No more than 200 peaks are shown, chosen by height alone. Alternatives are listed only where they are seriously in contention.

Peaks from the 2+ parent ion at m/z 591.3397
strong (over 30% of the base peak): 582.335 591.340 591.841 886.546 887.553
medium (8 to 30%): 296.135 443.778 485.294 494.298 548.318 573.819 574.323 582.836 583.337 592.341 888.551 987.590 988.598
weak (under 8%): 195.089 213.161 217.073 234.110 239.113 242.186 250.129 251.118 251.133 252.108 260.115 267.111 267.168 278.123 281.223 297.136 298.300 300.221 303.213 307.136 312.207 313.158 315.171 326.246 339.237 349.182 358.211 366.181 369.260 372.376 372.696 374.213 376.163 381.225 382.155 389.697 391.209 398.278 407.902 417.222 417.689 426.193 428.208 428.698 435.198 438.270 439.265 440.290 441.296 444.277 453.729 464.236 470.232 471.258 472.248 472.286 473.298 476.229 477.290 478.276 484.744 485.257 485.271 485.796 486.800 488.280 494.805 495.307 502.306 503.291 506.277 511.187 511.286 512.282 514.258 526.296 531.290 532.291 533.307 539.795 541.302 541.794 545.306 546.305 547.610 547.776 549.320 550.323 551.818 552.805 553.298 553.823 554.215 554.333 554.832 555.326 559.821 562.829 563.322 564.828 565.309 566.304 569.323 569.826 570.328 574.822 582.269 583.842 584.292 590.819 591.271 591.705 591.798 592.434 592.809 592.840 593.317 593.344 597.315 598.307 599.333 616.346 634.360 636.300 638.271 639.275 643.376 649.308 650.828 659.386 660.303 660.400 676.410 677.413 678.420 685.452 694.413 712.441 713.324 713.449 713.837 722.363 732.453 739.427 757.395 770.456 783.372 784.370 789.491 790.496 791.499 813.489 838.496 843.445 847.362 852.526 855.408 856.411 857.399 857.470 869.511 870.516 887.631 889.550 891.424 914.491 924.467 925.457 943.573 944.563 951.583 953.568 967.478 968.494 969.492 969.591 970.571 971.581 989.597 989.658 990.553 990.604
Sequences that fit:
1. GHTPIKPYLR, 99%
Monoisotopic mass: 1180.6717 Da | Explained intensity: 72% | Backbone bonds with an ion: 6 of 9 | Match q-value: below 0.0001 | Residues whose order the peaks leave open: P7-R10
Ions assigned: 195.089 [b2+], 239.113 [internal HT], 242.186 [internal IK], 278.123 [b3-H2O+], 296.135 [b3+], 297.136 [b3+ isotope], 339.237 [internal PIK], 443.778 [y7++], 444.277 [y7++ isotope], 478.276 [a5+], 485.294 [y8-H2O++], 485.796 [y8-H2O++ isotope], 494.298 [y8++], 506.277 [b5+], 531.290 [y4-NH3+], 532.291 [y4-NH3+ isotope], 548.318 [y4+], 549.320 [y4+ isotope], 550.323 [y4+ 2nd isotope], 553.823 [y9-H2O++], 562.829 [y9++], 582.335 [precursor-H2O++], 582.836 [precursor-H2O++ isotope], 583.337 [precursor-H2O++ 2nd isotope], 583.842 [precursor-H2O++ 3rd isotope], 591.340 [precursor++], 591.841 [precursor++ isotope], 592.341 [precursor++ 2nd isotope], 592.840 [precursor++ 3rd isotope], 616.346 [b6-H2O+], 634.360 [b6+], 659.386 [y5-NH3+], 676.410 [y5+], 677.413 [y5+ isotope], 678.420 [y5+ 2nd isotope], 789.491 [y6+], 790.496 [y6+ isotope], 869.511 [y7-NH3+], 886.546 [y7+], 887.553 [y7+ isotope], 888.551 [y7+ 2nd isotope], 889.550 [y7+ 3rd isotope], 969.591 [y8-H2O+], 970.571 [y8-NH3+], 971.581 [y8-NH3+ isotope], 987.590 [y8+], 988.598 [y8+ isotope], 989.597 [y8+ 2nd isotope], 990.553 [b9-NH3+], 990.604 [y8+ 3rd isotope]

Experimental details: Material from Flavobacterium sp. F52 was analysed. The sample: material: whole cells; medium: minimal A medium with glucose. Digestion of the proteins employed trypsin. Instrument | Orbitrap Fusion.